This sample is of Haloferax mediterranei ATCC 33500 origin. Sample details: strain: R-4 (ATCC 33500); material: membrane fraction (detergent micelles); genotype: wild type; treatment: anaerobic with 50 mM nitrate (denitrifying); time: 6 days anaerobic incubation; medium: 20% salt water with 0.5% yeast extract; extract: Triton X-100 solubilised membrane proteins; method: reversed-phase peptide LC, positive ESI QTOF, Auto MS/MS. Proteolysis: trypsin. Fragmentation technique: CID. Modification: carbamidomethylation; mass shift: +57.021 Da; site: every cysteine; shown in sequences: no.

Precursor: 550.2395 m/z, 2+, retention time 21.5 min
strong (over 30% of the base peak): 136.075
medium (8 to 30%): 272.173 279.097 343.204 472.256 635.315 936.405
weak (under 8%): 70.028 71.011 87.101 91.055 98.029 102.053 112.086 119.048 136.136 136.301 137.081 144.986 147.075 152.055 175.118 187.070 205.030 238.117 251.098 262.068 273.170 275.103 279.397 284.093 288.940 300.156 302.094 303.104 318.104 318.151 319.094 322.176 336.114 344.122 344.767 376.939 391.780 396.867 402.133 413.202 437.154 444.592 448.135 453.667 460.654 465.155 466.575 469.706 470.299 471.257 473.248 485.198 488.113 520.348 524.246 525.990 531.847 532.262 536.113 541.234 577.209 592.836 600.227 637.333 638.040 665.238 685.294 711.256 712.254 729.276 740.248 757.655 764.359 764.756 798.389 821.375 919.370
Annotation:
175.118  y1
272.173  y2
343.204  y3
472.256  y4
635.315  y5
764.359  y6
821.375  y7
936.405  y8
279.097  b2
336.114  b3
465.155  b4
919.370  y8-NH3
262.068  b2-NH3
318.104  b3-H2O
319.094  b3-NH3
448.135  b4-NH3
740.248  b6-NH3
251.098  a2
541.234  precursor-H2O++
187.070  int GE
112.086  imm(R-NH3)
136.075  imm(Y)
Assignment: YN(deam)GEYEAPR
Match confidence: confident, 99%
Close rivals: -
Elemental formula: C48H66N12O18 | Monoisotopic mass: 1098.4618 Da | Share of listed intensity explained: 57% | Bond coverage: 8 of 8 | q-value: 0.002 | Protein match: 4Fe-4S dicluster domain-containing protein (hdrD, I3R150) | Species: Haloferax mediterranei | Precursor neutral mass: 1098.464 Da